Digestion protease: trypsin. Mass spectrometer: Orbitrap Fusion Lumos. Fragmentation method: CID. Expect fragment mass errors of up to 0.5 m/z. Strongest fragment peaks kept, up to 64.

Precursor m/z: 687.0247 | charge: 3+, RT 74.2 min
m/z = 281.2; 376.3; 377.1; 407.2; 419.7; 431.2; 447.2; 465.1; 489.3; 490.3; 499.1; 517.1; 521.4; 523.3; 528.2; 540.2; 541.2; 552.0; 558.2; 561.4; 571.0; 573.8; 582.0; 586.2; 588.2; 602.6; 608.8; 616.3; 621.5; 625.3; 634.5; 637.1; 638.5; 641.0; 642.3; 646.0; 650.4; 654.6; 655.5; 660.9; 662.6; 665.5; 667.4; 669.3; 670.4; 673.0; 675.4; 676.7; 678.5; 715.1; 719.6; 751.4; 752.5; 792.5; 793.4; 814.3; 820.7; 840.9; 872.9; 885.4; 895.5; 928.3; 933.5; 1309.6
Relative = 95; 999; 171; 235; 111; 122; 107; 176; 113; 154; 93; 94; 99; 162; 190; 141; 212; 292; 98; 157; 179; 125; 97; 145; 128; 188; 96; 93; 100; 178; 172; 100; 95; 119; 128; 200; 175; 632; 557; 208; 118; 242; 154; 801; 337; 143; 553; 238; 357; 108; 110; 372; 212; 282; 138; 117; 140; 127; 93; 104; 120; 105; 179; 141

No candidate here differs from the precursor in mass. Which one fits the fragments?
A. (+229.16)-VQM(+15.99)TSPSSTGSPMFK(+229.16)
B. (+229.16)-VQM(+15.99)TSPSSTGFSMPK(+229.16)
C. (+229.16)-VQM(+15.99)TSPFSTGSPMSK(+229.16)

Option A. How many b and y ions match? 10 for A, 7 for B and 4 for C.

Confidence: almost certain, 99%
Peak labels: 376.3 y1; 499.1 y7++; 523.3 y2; 586.2 y9++ or b3-H2O; 634.5 y10++; 646.0 b11-H2O++; 654.6 y3; 751.4 y4; 752.5 y4 M+1; 792.5 b5; 793.4 b5 M+1; 895.5 y6